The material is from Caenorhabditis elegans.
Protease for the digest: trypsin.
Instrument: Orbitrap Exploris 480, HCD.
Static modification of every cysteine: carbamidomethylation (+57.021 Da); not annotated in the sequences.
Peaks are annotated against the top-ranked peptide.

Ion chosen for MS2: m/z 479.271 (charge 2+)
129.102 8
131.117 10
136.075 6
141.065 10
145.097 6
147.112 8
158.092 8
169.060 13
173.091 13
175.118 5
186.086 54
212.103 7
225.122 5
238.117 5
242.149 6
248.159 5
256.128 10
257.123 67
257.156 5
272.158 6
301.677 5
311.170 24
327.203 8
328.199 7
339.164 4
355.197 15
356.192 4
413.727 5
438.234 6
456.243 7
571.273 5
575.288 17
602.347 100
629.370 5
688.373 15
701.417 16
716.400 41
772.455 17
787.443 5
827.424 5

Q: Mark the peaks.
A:
147.112,y1
248.159,y2
602.347,y6
301.677,y6^2
701.417,y7
772.455,y8
186.086,b2
257.123,b3
356.192,b4
129.102,y1-H2O
169.060,b2-NH3
339.164,b4-NH3
158.092,a2
328.199,a4
238.117,int PSA-H2O
256.128,int PSA
272.158,int AVT
355.197,int AVPS
456.243,int PSAVT

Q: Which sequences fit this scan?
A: ANAVPSAVTK
Reliability: 0.99

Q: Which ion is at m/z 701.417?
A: What appears at m/z 701.417 is y7, namely the last 7 residues (VPSAVTK), charge 1+.

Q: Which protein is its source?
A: Dihydropyrimidine dehydrogenase [NADP(+)] (dpyd-1, Q18164), residues 38 to 47.

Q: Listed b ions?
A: b2, b3 and b4.